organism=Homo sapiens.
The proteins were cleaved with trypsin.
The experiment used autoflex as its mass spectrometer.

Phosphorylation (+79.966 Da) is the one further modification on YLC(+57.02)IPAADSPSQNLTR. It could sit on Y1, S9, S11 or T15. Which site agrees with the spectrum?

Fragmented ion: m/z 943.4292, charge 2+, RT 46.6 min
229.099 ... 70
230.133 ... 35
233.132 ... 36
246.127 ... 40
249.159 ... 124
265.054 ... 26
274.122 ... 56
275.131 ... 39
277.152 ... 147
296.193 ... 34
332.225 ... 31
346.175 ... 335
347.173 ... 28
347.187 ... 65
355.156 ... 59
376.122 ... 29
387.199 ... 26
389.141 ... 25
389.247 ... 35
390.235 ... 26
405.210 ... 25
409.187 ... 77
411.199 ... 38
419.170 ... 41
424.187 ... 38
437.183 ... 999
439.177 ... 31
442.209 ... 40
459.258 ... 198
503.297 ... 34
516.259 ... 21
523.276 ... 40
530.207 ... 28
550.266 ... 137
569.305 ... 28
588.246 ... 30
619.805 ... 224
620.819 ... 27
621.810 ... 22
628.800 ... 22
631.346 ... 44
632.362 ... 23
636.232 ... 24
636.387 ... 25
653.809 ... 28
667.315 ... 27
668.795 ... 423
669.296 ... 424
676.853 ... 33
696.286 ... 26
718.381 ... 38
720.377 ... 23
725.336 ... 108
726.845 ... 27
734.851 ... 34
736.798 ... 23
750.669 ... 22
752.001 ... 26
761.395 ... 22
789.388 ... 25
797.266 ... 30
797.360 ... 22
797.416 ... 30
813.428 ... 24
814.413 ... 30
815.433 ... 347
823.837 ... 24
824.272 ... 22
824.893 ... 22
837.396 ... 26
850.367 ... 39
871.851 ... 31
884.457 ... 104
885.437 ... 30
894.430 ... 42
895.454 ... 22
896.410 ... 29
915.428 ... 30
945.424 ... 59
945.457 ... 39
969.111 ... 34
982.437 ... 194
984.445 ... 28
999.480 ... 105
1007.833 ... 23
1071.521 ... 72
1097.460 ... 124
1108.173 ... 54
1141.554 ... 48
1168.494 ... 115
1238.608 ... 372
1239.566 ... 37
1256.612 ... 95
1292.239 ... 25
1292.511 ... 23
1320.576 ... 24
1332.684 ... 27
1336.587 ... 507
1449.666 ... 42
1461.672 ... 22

It is on S9, making the peptide YLC(+57.02)IPAADS(+79.97)PSQNLTR. Supporting ion data: y6 at 718.381 and y7 at 815.433. Fit: S9, not S11. There is a fit between y5 at 631.346, y6 at 718.381 and y7 at 815.433 and S9, and none between y5 at 631.346, y6 at 718.381 and y7 at 815.433 and T15. The ion evidence from b3 at 437.183, y12(2+) at 668.795 and y12 at 1336.587 matches a modified S9 and not a modification on Y1.

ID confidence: secure
Ion assignments:
- 437.183: b3
- 1336.587: y12
- 669.296: y12(2+)+i
- 668.795: y12(2+)
- 1238.608: y12-98
- 815.433: y7
- 619.805: y12-98(2+)
- 982.437: y8
- 277.152: b2
- 550.266: b4
- 1097.460: y9
- 249.159: a2
- 725.336: y13(2+)
- 999.480: y9-98
- 884.457: y8-98
- 409.187: a3
- 274.122: int. LC(+57.02)
- 1141.554: y11-98
- 631.346: y5
- 894.430: parent-98(2+)
- 1449.666: y13
- 419.170: b3-18
- 246.127: int. LC(+57.02)-28
- 442.209: int. C(+57.02)IPA
- 718.381: y6
- 389.247: y3
- 503.297: y4
- 797.416: y7-18
- 789.388: b7
- 761.395: a7